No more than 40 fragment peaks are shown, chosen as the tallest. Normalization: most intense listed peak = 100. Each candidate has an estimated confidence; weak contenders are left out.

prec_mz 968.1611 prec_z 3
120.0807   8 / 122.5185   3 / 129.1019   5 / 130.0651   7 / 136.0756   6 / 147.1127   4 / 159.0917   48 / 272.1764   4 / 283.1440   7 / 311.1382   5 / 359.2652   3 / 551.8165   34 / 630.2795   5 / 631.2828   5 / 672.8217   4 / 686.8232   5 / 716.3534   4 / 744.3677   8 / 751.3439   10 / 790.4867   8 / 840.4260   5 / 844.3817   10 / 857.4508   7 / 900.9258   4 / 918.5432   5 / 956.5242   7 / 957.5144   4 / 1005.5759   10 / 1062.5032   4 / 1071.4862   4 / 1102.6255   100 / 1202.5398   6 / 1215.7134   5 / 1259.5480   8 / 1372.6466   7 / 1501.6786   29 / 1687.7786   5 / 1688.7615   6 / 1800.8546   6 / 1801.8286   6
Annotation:
ion	m/z
y1 +K	147.1127
y3 +LV	359.2652
y7	790.4867
y8 +Q	918.5432
y9 +S	1005.5759
y10 +P	1102.6255
y10++	551.8165
y11 +I	1215.7134
b2 +FY	311.1382
b8	1071.4862
b9 +M	1202.5398
b10 +G	1259.5480
b10++	630.2795
b11 +L	1372.6466
b11++	686.8232
b12 +E	1501.6786
b12++	751.3439
b13 +W	1687.7786
b13++	844.3817
b14 +I	1800.8546
b14++	900.9258
y1-H2O	129.1019
a2	283.1440
int PSQGNF	631.2828
Imm-F	120.0807
Imm-Y	136.0756
Imm-W	159.0917
Call: FYEQAFREMGLEWIPSQGNFILVK
Confidence in the match: 0.99
Could also be: none
Molecular formula: C137H200N32O36S | Monoisotopic mass: 2901.4524 Da | Backbone bonds with an ion: 13 of 23 | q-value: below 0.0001 | Protein: Histidinol-phosphate aminotransferase (hisC, B2UPR9) | Protein's organism: Akkermansia muciniphila | Stretches of unproven order: F1-Y2, E3-E8, G18-I21, L22-V23

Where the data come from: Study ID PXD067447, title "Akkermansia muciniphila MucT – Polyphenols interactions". Species sampled: Akkermansia muciniphila ATCC BAA-835. Sample details: strain: MucT (ATCC BAA-835); material: cells; medium: basal medium; treatment: vehicle control; time: 21 h. Enzyme used for proteolysis: trypsin. The peptide ions were fragmented by HCD; the mass spectrometer was Orbitrap Exploris 480.